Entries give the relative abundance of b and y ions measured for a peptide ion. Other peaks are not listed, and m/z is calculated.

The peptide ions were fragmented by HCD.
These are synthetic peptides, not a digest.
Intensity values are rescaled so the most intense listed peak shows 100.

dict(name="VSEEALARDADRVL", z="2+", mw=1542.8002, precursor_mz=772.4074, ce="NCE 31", mz=np.array([132.102,187.108,231.170,316.150,387.271,445.193,458.254,502.298,514.796,516.230,550.315,573.336,614.836,629.314,657.326,679.357,688.362,706.860,722.873,856.452,971.479,1157.543]), ab=np.array([4,9,7,4,100,5,3,5,3,8,38,66,46,6,89,4,16,27,9,11,42,56]), annotation=["y(1)","b(2)","y(2)","b(3)","y(3)","b(4)","y(8)^2+","y(4)","y(9)^2+","b(5)","y(10)^2+","y(5)","y(11)^2+","b(6)","b(12)^2+","y(12)^2+","y(6)","b(13)^2+","y(13)^2+","b(8)","b(9)","b(11)"])

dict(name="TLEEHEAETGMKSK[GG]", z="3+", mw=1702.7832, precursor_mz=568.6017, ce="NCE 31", mz=np.array([215.139,261.156,304.165,332.676,344.182,348.188,370.167,383.200,405.685,470.206,476.283,520.730,607.323,610.283,616.290,664.345,680.812,722.325,739.326,745.333,765.392,801.875,810.363,894.435,939.405,965.472,1040.453,1094.515,1097.475,1228.515]), ab=np.array([76,23,9,4,6,28,4,11,9,11,22,7,46,8,30,52,11,5,13,100,43,25,25,13,36,17,4,10,6,4]), annotation=["b(2)","y(1)","y(4)^2+","y(5)^2+","b(3)","y(2)","b(6)^2+","y(6)^2+","b(7)^2+","b(8)^2+","y(3)","b(9)^2+","y(4)","b(5)","y(10)^2+","y(5)","y(11)^2+","b(13)^2+","b(6)","y(12)^2+","y(6)","y(13)^2+","b(7)","y(7)","b(8)","y(8)","b(9)","y(9)","b(10)","b(11)"])

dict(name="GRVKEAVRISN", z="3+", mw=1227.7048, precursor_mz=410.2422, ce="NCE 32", mz=np.array([133.061,214.130,220.093,285.672,313.198,321.190,441.293,448.775,489.278,548.833,570.336,588.346,641.373,659.383,788.426]), ab=np.array([59,100,12,82,52,27,89,62,46,40,36,57,17,79,51]), annotation=["y(1)","b(2)","y(2)","b(5)^2+","b(3)","b(6)^2+","b(4)","b(8)^2+","y(4)","b(10)^2+","b(5)","y(5)","b(6)","y(6)","y(7)"])

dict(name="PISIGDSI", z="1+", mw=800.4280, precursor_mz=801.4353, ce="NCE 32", mz=np.array([132.102,211.144,219.134,298.176,334.161,391.182,411.260,468.282,504.266,583.309,591.298,670.341,704.383]), ab=np.array([2,42,14,100,4,9,12,5,19,26,18,7,3]), annotation=["y(1)","b(2)","y(2)","b(3)","y(3)","y(4)","b(4)","b(5)","y(5)","b(6)","y(6)","b(7)","y(7)"])